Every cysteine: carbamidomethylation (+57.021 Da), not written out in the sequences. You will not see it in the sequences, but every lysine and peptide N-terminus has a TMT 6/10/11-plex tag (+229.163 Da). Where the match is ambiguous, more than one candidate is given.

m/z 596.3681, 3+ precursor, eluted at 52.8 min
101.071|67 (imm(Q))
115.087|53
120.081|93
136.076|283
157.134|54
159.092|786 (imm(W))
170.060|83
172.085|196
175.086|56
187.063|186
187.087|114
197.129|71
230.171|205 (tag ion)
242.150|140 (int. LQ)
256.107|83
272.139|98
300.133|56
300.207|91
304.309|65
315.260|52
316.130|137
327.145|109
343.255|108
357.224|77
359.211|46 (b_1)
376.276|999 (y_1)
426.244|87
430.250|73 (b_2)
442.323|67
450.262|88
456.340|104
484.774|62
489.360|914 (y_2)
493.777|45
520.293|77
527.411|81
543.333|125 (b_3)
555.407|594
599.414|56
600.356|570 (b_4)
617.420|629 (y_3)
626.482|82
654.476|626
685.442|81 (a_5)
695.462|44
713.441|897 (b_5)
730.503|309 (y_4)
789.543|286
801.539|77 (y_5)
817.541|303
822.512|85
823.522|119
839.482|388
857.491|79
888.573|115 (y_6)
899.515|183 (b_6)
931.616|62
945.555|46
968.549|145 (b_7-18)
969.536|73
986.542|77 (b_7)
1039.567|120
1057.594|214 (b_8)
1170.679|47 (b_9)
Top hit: EALGLWSALQLK
Estimated probability: 99%
Modifications: only the fixed ones
Calculated mass: 1786.0759 Da
Error: +3.7 ppm
Explained intensity: 54%
Bond coverage: 11 of 11
Neutral mass: 1786.082 Da
Residues whose order the peaks leave open: none

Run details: The biological material was derived from Rattus norvegicus. Experimental condition: material: adenohypophysis; multiplexed conditions: negative control and GnRH (gonadorelin) treated. Protein digestion was performed with trypsin. Instrument and fragmentation method: Q Exactive HF, HCD.